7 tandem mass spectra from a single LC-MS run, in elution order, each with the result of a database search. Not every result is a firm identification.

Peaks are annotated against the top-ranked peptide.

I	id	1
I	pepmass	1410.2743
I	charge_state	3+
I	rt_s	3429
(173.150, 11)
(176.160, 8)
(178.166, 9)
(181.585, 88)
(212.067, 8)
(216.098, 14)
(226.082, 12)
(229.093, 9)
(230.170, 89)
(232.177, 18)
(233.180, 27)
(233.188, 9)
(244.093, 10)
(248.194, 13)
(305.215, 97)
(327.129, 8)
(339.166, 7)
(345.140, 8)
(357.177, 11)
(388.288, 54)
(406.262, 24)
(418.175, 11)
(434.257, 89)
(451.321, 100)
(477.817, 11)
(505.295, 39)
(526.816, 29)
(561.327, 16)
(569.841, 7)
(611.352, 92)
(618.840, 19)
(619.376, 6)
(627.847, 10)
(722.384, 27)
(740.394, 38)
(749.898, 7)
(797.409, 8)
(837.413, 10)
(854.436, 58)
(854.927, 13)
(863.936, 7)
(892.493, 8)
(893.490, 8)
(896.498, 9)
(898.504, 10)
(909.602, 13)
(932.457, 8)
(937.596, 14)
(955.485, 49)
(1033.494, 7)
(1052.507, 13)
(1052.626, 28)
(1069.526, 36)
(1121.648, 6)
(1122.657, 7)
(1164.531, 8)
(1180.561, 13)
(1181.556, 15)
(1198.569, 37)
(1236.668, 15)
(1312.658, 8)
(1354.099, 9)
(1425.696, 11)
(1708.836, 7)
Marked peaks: y1 +K[TMTpro] (451.321), y2 +C[Carbamidomethyl] (611.352), y3 +E (740.394), y4 +N (854.436), y5 +T (955.485), y6 +N (1069.526), y7 +E (1198.569), y9 +NI (1425.696), b1 +[TMTpro]-E (434.257), b2 +A (505.295), b3 +K[TMTpro] (937.596), b4 +D (1052.626), b4++ (526.816), y3-H2O (722.384), y4-NH3 (837.413), y6-NH3 (1052.507), y7-H2O (1180.561), b5-H3PO4 (1121.648), b5-H3PO4++ (561.327), b6-H3PO4 (1236.668), b6-H3PO4++ (618.840), b9-H3PO4++ (797.409), a1 (406.262), a3 (909.602), internal-NT (216.098), internal-EN-H2O (226.082), internal-NN (229.093), internal-EN (244.093), internal-ENT-H2O (327.129), internal-ENI-H2O (339.166), internal-ENT (345.140), internal-ENI (357.177), internal-AK[TMTpro]D (619.376), tag ion (305.215), b5-H3PO4 iso1 (1122.657), y7-H2O iso1 (1181.556)
Leading candidate: [TMTpro]-EAK[TMTpro]DS[Phospho]DENNNS[Phospho]SSNNNGEENIENTNEC[Carbamidomethyl]K[TMTpro] [speculative, 35%]; else [TMTpro]-EAK[TMTpro]DS[Phospho]DENNNSS[Phospho]SNNNGEENIENTNEC[Carbamidomethyl]K[TMTpro] [speculative, 35%]; else [TMTpro]-EAK[TMTpro]DS[Phospho]DENNNSSS[Phospho]NNNGEENIENTNEC[Carbamidomethyl]K[TMTpro] [speculative, 30%]
Species: Plasmodium falciparum

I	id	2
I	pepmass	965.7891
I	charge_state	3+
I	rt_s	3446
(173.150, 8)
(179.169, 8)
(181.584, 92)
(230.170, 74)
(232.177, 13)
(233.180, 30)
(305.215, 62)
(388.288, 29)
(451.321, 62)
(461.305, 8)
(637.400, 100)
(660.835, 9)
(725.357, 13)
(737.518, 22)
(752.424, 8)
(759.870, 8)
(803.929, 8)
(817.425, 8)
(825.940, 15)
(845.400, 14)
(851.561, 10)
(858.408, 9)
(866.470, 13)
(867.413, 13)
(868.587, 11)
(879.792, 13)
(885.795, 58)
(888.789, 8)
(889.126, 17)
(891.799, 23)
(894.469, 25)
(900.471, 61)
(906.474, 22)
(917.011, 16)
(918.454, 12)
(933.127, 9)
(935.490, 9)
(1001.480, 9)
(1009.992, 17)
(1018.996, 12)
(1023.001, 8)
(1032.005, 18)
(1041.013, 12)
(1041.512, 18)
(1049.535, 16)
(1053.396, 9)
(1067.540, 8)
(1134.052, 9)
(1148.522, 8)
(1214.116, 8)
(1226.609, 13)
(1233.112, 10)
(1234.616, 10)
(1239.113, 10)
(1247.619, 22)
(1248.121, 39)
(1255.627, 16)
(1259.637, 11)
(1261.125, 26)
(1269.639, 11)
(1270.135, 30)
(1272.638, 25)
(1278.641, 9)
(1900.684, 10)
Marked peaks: y1 +K[TMTpro] (451.321), y2 +W (637.400), y3 +D (752.424), y4 +N (866.470), b1 +[TMTpro]-K[TMTpro] (737.518), b2 +N (851.561), y5-H3PO4 (935.490), y6-H3PO4 (1049.535), y8-H3PO4++ (660.835), y9-H3PO4++ (725.357), b9-H3PO4++ (825.940), precursor-H3PO4+++ (933.127), tag ion (305.215)
Leading candidate: [TMTpro]-K[TMTpro]NDNTS[Phospho]ERDNS[Phospho]NDWK[TMTpro] [fair, 80%]; else [TMTpro]-K[TMTpro]NDNT[Phospho]SERDNS[Phospho]NDWK[TMTpro] [speculative, 20%]
Species: Plasmodium falciparum

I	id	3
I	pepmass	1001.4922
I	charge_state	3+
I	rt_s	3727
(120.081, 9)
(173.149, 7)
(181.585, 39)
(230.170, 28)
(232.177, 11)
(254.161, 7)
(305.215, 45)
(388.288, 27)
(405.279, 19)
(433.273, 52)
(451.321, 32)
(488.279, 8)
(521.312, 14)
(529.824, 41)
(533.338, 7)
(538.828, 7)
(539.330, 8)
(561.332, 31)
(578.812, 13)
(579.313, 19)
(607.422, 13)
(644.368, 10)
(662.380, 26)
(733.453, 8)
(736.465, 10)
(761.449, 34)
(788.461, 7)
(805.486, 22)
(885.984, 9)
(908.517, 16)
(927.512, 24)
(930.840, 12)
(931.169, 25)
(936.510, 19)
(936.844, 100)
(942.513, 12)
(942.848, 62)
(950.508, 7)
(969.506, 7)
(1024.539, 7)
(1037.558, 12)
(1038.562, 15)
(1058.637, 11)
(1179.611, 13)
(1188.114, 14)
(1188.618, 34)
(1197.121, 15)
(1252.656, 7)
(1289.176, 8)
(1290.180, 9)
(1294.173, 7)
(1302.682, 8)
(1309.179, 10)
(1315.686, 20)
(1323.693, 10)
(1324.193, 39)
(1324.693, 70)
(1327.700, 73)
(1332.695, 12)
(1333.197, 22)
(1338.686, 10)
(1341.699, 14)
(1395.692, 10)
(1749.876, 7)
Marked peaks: y1 +K[TMTpro] (451.321), y2 +R (607.422), y3 +E (736.465), y6++ +PRS[Phospho] (578.812), b1 +[TMTpro]-Q (433.273), b2 +Q (561.332), b3 +T (662.380), b4 +V (761.449), b5 +F (908.517), b6 +E (1037.558), y4-H3PO4 (805.486), y6-H3PO4 (1058.637), y6-H3PO4++ (529.824), b3-H2O (644.368), a1 (405.279), a2 (533.338), a4 (733.453), imm. F (120.081), tag ion (305.215), b6 iso1 (1038.562)
Leading candidate: [TMTpro]-QQTVFENNEISAT[Phospho]PRS[Phospho]ERK[TMTpro] [good, 90%]; else [TMTpro]-QQTVFENNEIS[Phospho]ATPRS[Phospho]ERK[TMTpro] [speculative, 10%]
Chemical formula: C109[13C]14H204N32[15N]4O46P2
Precursor mass error: -0.3 ppm
Species: Plasmodium falciparum
Order not shown by the fragments: N7-T13, P14-S16

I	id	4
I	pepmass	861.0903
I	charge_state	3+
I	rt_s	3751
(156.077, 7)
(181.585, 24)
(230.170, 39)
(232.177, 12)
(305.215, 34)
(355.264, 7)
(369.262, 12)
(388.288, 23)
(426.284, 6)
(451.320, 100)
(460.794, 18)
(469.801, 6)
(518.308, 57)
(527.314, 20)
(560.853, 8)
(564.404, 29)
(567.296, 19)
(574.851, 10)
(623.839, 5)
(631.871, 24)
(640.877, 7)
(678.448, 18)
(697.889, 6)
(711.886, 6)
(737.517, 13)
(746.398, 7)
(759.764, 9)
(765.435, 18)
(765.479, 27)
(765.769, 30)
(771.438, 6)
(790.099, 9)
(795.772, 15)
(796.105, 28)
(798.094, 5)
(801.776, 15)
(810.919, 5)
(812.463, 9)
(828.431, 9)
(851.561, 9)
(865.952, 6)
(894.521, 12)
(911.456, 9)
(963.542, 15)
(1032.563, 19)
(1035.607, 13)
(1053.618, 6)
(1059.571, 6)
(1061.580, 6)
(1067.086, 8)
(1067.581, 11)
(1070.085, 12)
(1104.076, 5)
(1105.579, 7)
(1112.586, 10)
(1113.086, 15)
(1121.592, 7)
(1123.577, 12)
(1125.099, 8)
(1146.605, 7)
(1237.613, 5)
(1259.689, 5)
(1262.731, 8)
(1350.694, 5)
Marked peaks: y1 +K[TMTpro] (451.320), y2 +I (564.404), y3 +N (678.448), y4 +S (765.479), y5 +E (894.521), b1 +[TMTpro]-K[TMTpro] (737.517), b1++ (369.262), b2 +N (851.561), b2++ (426.284), b4++ +S[Phospho]D (567.296), b5++ +I (623.839), y6-H3PO4 (963.542), y7-H3PO4 (1123.577), y8-H3PO4 (1237.613), y9-H3PO4 (1350.694), b3-H3PO4++ (460.794), b4-H3PO4 (1035.607), b4-H3PO4++ (518.308), b5-H3PO4++ (574.851), b6-H3PO4 (1262.731), b6-H3PO4++ (631.871), b7-H3PO4++ (711.886), precursor-H3PO4+++ (828.431), tag ion (305.215)
Leading candidate: [TMTpro]-K[TMTpro]NS[Phospho]DINC[Carbamidomethyl]S[Phospho]ESNIK[TMTpro] [firm, 99%]
Chemical formula: C83[13C]21H178N22[15N]6O40P2S
Precursor mass error: +0.5 ppm
Species: Plasmodium falciparum
Order not shown by the fragments: S3-D4, N6-S8

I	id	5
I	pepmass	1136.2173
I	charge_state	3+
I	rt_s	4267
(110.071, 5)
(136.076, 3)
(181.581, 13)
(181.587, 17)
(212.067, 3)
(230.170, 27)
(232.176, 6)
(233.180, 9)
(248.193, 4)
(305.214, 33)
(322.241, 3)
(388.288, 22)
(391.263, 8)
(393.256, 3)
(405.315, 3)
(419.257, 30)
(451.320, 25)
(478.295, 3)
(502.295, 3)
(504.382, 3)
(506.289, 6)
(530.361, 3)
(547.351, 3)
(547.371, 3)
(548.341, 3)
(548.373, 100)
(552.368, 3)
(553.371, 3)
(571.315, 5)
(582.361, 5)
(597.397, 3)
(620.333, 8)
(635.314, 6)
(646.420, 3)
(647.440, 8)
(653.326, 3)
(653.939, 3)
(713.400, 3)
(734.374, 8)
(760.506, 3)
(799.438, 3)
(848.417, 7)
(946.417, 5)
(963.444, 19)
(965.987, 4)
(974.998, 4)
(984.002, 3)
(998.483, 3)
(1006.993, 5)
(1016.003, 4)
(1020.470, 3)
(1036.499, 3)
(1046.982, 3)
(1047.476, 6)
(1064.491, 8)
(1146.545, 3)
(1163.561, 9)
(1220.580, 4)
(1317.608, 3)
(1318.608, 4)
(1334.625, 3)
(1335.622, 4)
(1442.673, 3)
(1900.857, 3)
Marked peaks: y1 +K[TMTpro] (451.320), y2 +P (548.373), y3 +V (647.440), y5++ +NK[TMTpro] (597.397), y6++ +I (653.939), b1 +[TMTpro]-N (419.257), b2 +S (506.289), b3 +N (620.333), b4 +N (734.374), b5 +N (848.417), b6 +D (963.444), b7 +T (1064.491), b8 +V (1163.561), b9 +G (1220.580), b10 +N (1334.625), y2-H2O (530.361), y20-NH3++ (1442.673), b6-NH3 (946.417), b7-NH3 (1047.476), b8-NH3 (1146.545), b10-NH3 (1317.608), a1 (391.263), a2 (478.295), a7 (1036.499), internal-NK[TMTpro] (547.351), internal-NK[TMTpro]V (646.420), tag ion (305.214), b10-NH3 iso1 (1318.608), b10 iso1 (1335.622)
Leading candidate: [TMTpro]-NSNNNDTVGNS[Phospho]S[Phospho]STEDINK[TMTpro]VPK[TMTpro] [speculative, 25%]; else [TMTpro]-NSNNNDTVGNSS[Phospho]S[Phospho]TEDINK[TMTpro]VPK[TMTpro] [speculative, 25%]; else [TMTpro]-NSNNNDTVGNS[Phospho]SS[Phospho]TEDINK[TMTpro]VPK[TMTpro] [speculative, 20%]; else [TMTpro]-NSNNNDTVGNSS[Phospho]ST[Phospho]EDINK[TMTpro]VPK[TMTpro] [speculative, 10%]; else something unlisted [speculative, 20%]

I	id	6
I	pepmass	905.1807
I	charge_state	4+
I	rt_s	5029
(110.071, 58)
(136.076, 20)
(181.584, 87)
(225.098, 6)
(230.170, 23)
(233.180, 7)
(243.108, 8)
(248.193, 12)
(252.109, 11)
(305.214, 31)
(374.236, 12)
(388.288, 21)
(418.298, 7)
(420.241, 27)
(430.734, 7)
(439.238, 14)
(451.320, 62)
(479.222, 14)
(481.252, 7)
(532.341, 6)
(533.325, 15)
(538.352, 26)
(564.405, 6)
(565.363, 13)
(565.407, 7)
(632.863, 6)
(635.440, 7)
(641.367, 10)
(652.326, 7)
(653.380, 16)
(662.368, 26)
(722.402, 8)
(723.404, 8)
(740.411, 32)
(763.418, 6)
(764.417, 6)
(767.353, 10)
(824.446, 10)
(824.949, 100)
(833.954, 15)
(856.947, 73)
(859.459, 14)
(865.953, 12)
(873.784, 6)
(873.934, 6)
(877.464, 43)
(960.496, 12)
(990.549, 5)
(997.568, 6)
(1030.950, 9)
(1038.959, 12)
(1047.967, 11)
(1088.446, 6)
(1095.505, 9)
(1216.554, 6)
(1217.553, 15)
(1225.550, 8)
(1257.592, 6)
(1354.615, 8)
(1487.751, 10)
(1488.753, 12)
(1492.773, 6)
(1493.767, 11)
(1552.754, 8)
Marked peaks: y1 +K[TMTpro] (451.320), y2 +S (538.352), y3 +D (653.380), y4 +S (740.411), y5++ +H (439.238), y6 +I (990.549), b1 +[TMTpro]-D (420.241), b2 +I (533.325), b3 +E (662.368), b4 +T (763.418), b5 +N (877.464), y4-H2O (722.402), b6-H3PO4 (960.496), imm. H (110.071), imm. Y (136.076), tag ion (305.214)
Leading candidate: [TMTpro]-DIETNT[Phospho]YDDINHNEDIQNVIHSDSK[TMTpro] [fair, 75%]; else [TMTpro]-DIETNTY[Phospho]DDINHNEDIQNVIHSDSK[TMTpro] [speculative, 15%]
Species: Plasmodium falciparum

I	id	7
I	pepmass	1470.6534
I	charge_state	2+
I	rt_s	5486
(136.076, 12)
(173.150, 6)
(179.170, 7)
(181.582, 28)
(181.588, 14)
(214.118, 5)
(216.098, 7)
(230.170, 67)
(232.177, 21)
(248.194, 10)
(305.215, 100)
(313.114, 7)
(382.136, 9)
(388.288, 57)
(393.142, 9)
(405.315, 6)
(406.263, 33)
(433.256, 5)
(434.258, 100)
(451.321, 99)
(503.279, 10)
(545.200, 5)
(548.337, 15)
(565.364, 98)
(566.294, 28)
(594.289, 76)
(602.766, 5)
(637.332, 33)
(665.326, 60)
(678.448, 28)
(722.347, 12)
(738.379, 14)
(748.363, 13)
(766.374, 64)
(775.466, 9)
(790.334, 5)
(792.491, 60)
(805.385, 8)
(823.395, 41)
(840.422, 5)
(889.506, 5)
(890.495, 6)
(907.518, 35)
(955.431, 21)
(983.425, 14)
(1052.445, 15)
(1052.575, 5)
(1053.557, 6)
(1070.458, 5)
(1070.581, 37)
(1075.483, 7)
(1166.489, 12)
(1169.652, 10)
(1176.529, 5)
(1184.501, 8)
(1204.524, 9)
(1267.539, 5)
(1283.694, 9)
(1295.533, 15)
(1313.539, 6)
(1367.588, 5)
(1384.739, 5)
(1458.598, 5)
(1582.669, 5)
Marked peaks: y1 +K[TMTpro] (451.321), y2 +N (565.364), y3 +L (678.448), y4 +N (792.491), y5 +D (907.518), y6 +Y (1070.581), y7 +V (1169.652), y8 +N (1283.694), b1 +[TMTpro]-E (434.258), b2 +C[Carbamidomethyl] (594.289), b3 +A (665.326), b4 +T (766.374), b5 +G (823.395), b6 +C[Carbamidomethyl] (983.425), b7 +S (1070.458), b8 +N (1184.501), b9 +E (1313.539), y2-NH3 (548.337), y4-NH3 (775.466), y5-H2O (889.506), y5-NH3 (890.495), y6-H2O (1052.575), y6-NH3 (1053.557), b4-H2O (748.363), b5-H2O (805.385), b7-H2O (1052.445), b8-H2O (1166.489), b9-H2O (1295.533), b10-H2O (1458.598), a1 (406.263), a2 (566.294), a3 (637.332), a4 (738.379), a6 (955.431), internal-NV (214.118), internal-YDN (393.142), imm. Y (136.076), tag ion (305.215)
Leading candidate: [TMTpro]-EC[Carbamidomethyl]ATGC[Carbamidomethyl]SNEYT[Phospho]NVYDNLNK[TMTpro] [fair, 70%]; else [TMTpro]-EC[Carbamidomethyl]ATGC[Carbamidomethyl]SNEY[Phospho]TNVYDNLNK[TMTpro] [speculative, 20%]; else [TMTpro]-EC[Carbamidomethyl]ATGC[Carbamidomethyl]S[Phospho]NEYTNVYDNLNK[TMTpro] [speculative, 10%]
Species: Plasmodium falciparum

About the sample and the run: Sample organism: Plasmodium falciparum 3D7. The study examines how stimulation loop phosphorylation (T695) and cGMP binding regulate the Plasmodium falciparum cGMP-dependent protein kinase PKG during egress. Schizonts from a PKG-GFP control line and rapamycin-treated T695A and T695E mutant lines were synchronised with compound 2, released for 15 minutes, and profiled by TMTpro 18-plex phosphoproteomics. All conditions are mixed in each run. The proteins had been digested by trypsin. These are HCD spectra acquired on Orbitrap Eclipse.